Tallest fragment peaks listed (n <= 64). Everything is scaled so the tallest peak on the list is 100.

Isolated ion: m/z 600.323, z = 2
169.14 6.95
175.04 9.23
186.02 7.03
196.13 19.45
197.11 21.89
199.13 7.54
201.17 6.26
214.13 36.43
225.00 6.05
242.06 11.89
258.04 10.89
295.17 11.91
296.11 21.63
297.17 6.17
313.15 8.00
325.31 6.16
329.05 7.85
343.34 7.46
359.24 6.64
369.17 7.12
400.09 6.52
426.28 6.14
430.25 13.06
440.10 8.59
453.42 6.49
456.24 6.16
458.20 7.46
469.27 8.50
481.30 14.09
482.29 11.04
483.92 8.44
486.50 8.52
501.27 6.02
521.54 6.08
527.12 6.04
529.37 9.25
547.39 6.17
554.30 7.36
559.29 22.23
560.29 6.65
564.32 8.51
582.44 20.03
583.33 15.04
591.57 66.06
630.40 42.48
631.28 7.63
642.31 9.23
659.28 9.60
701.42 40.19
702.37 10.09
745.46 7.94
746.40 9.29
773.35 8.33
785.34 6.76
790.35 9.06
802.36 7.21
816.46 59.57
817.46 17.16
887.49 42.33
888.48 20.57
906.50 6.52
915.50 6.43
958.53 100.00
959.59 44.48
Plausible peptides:
* QIAADAAEAAIR: 99%
Calculated monoisotopic mass: 1198.6306 Da
Matched intensity: 63%
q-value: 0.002
Observed mass: 1198.631 Da
Termini: one end was not made by the enzyme
Order not fixed by the main ion series: Q1-I2, A10-I11
Assigned peaks: y1 175.04, y3 359.24, y4 430.25, y5 559.29, y6 630.40, y7 701.42, y8 816.46, y9 887.49, y10 958.53, b2 242.06, b3 313.15, b2-17 225.00, b3-18 295.17, b3-17 296.11, b5-18 481.30, a2 214.13, p-18^2 591.57, y5 M+1 560.29, y6 M+1 631.28, y7 M+1 702.37, y8 M+1 817.46, y9 M+1 888.48, y10 M+1 959.59

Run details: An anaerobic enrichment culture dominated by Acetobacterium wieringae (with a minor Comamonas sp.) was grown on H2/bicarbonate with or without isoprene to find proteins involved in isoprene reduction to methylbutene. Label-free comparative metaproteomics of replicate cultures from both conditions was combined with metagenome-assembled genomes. Experimental condition: organism: enrichment culture (Acetobacterium wieringae and Comamonas sp.); material: cells; medium: H2/bicarbonate minimal medium; treatment: isoprene; time: 10 days. Protease for the digest: trypsin. The mass spectrometer used was Orbitrap Fusion Lumos, with HCD as the fragmentation method. Fragments were measured at unit resolution, so match them within 0.5 m/z.